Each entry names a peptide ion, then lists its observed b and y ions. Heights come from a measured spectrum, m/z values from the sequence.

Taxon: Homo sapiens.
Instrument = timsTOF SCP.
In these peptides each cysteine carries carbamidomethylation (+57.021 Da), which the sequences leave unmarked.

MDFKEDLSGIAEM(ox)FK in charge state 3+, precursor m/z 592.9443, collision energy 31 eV
BEGIN PEAKS
[441.22, 0.65] y3
[449.72, 0.62] y8++
[506.26, 0.14] y9++
[522.24, 0.51] b4
[570.26, 0.26] y4
[641.30, 0.65] y5
[651.28, 0.69] b5
[742.33, 0.29] b13++
[766.31, 1.00] b6
[811.40, 0.49] y7
[823.39, 0.38] y14++
[879.39, 0.59] b7
[1023.45, 0.51] b9
END PEAKS

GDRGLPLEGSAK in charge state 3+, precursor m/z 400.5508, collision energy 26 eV
BEGIN PEAKS
[329.16, 1.00] b3
[362.20, 0.77] y4
[386.18, 0.88] b4
[491.25, 0.53] y5
[499.26, 0.55] b5
[527.27, 0.42] b11++
[604.33, 0.47] y6
[701.38, 0.79] y7
[709.40, 0.35] b7
END PEAKS

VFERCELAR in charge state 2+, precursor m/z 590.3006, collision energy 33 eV
BEGIN PEAKS
[359.24, 0.86] y3
[488.28, 0.70] y4
[532.29, 0.67] b4
[648.31, 1.00] y5
[692.32, 0.59] b5
[804.41, 0.77] y6
[821.36, 0.64] b6
[934.45, 0.48] b7
[1005.48, 0.37] b8
END PEAKS

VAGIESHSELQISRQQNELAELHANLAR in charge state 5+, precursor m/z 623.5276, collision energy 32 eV
BEGIN PEAKS
[341.19, 0.45] y6++
[462.26, 0.72] y8++
[473.28, 0.28] y4
[544.32, 0.54] y5
[681.38, 0.57] y6
[794.46, 0.30] y7
[818.43, 0.62] b15++
[994.54, 0.52] y9
[1217.12, 1.00] b22++
END PEAKS

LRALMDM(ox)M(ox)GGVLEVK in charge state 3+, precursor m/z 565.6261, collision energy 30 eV
BEGIN PEAKS
[293.18, 0.51] b5++
[350.69, 0.42] b6++
[375.22, 0.81] y3
[488.31, 0.64] y4
[555.76, 0.96] y10++
[585.35, 1.00] b5
[587.38, 0.38] y5
[604.29, 0.48] b11++
[660.83, 0.46] b12++
[700.38, 0.79] b6
[774.88, 0.61] b14++
[995.49, 0.22] y9
[1110.52, 0.40] y10
[1320.65, 0.29] b12
END PEAKS

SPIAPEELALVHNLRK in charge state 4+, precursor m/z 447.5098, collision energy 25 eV
BEGIN PEAKS
[298.18, 0.33] b3
[369.21, 0.32] b4
[383.74, 0.73] y6++
[416.30, 0.35] y3
[440.28, 0.57] y7++
[475.80, 0.63] y8++
[530.34, 0.37] y4
[532.34, 0.54] y9++
[595.31, 0.05] b6
[596.86, 0.39] y10++
[661.38, 0.38] y11++
[667.40, 1.00] y5
[724.35, 0.46] b7
[766.47, 0.58] y6
[837.44, 0.30] b8
[879.55, 0.09] y7
[950.59, 0.30] y8
END PEAKS

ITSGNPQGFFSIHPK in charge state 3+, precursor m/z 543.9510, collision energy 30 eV
BEGIN PEAKS
[244.17, 0.30] y2
[359.19, 0.17] b4
[381.22, 1.00] y3
[438.24, 0.24] y7++
[473.24, 0.12] b5
[494.31, 0.24] y4
[570.29, 0.44] b6
[579.31, 0.66] y10++
[581.34, 0.21] y5
[636.33, 0.18] y11++
[664.84, 0.39] y12++
[708.36, 0.32] y13++
[728.41, 0.36] y6
[755.37, 0.16] b8
[758.88, 0.44] y14++
[875.48, 0.23] y7
[932.50, 0.38] y8
[1060.56, 0.28] y9
[1157.61, 0.31] y10
END PEAKS

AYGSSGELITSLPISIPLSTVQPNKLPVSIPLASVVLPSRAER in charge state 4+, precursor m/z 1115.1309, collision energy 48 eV
BEGIN PEAKS
[523.21, 1.00] b6
[652.26, 0.28] b7
[765.34, 0.84] b8
[878.43, 0.32] b9
[896.03, 0.33] y17++
[927.54, 0.55] y8
[979.47, 0.07] b10
[1179.59, 0.38] b12
[1434.84, 0.59] y27++
[1672.94, 0.06] b33++
END PEAKS

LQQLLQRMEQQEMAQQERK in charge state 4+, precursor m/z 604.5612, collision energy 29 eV
BEGIN PEAKS
[242.15, 0.60] b2
[303.21, 0.30] y2
[344.69, 0.56] y5++
[370.21, 0.43] b3
[483.29, 0.54] b4
[510.25, 0.81] y8++
[560.32, 0.69] y4
[688.37, 1.00] y5
[759.41, 0.55] y6
[763.39, 0.53] b12++
[966.97, 0.75] y15++
END PEAKS

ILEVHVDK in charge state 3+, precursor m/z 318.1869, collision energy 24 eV
BEGIN PEAKS
[262.14, 1.00] y2
[299.17, 0.82] y5++
[361.21, 0.78] y3
[498.27, 0.68] y4
[597.34, 0.61] y5
[726.38, 0.45] y6
END PEAKS